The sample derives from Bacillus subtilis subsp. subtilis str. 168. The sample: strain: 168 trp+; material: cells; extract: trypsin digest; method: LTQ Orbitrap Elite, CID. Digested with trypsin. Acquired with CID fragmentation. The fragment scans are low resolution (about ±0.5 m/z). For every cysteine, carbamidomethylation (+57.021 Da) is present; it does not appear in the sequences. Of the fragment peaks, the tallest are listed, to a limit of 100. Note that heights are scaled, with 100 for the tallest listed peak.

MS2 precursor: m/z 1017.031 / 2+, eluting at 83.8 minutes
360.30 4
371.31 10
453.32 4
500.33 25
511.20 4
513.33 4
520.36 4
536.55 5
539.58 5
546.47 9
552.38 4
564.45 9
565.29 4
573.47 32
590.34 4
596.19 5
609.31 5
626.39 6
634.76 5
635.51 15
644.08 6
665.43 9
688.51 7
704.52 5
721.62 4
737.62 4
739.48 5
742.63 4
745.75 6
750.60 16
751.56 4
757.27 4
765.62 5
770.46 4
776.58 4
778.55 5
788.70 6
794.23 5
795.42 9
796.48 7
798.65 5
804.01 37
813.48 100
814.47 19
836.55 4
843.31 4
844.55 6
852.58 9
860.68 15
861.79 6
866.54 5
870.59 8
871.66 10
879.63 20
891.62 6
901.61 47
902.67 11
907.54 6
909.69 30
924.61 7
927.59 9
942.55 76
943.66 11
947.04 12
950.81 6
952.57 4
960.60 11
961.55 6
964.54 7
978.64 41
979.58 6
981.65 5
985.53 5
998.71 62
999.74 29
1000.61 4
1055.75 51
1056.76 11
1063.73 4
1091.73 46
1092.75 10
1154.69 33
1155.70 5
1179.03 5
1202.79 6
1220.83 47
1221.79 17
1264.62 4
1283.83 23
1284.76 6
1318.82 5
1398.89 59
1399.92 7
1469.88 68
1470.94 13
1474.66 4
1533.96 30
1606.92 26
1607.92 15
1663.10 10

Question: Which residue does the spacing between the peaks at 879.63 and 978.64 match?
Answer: The step is 99.01; valine (V) has residue mass 99.07 and matches it.

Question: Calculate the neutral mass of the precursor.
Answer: Result 2032.047 Da; calc: (m/z − 1.00728) × 2.

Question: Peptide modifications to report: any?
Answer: None to report.

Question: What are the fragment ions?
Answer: {"371.31": "y3", "500.33": "y4", "813.48": "y7", "942.55": "y8", "1055.75": "y9", "1154.69": "y10", "1283.83": "y11", "1398.89": "y12", "1469.88": "y13", "1606.92": "y14", "804.01": "y14^2", "860.68": "y15^2", "564.45": "b5", "635.51": "b6", "750.60": "b7", "879.63": "b8", "978.64": "b9", "1091.73": "b10", "1220.83": "b11", "1533.96": "b14", "1663.10": "b15", "924.61": "y8-18", "546.47": "b5-18", "1202.79": "b11-18", "536.55": "a5", "1063.73": "a10", "960.60": "y17^2 or b9-18", "565.29": "b5 13C", "751.56": "b7 13C", "814.47": "y7 13C", "943.66": "y8 13C", "979.58": "b9 13C", "1056.76": "y9 13C", "1092.75": "b10 13C", "1155.70": "y10 13C", "1221.79": "b11 13C", "1284.76": "y11 13C", "1399.92": "y12 13C", "1470.94": "y13 13C", "1607.92": "y14 13C"}

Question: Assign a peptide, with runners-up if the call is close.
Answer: ITVLHADEVIEPTDEPVR, almost certain

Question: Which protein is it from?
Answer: Phosphate acyltransferase (plsX, P71018), residues 53 to 70.

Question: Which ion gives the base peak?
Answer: What appears at m/z 813.48 is y7, namely the last 7 residues (PTDEPVR), charge 1+.

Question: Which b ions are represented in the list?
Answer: b5, b6, b7, b8, b9, b10, b11, b14 and b15.